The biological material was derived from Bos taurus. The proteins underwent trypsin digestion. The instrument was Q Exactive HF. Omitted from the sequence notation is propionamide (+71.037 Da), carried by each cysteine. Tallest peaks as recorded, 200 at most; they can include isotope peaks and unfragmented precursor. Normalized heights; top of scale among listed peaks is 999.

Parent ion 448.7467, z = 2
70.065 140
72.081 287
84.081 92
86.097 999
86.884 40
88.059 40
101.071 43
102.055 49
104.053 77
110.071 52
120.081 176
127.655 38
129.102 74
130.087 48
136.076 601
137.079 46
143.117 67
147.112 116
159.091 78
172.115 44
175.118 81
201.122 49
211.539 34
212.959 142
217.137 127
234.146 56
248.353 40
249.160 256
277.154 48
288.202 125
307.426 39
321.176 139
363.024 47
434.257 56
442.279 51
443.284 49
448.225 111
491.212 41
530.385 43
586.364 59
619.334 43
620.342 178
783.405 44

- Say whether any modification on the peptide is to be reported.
  No, nothing to report.

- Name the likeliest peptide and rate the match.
  LYWISSK - 0.99

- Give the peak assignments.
  y1 (147.112), y2 (234.146), y3 (321.176), y4 (434.257), y5 (620.342), y6 (783.405), b2 (277.154), y1-H2O (129.102), y1-NH3 (130.087), a2 (249.160), IS internal (201.122), imm. K-NH3 (84.081), imm. L/I (86.097), imm. Y (136.076), imm. W (159.091), imm. Y 13C (137.079)

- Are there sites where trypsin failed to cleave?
  No.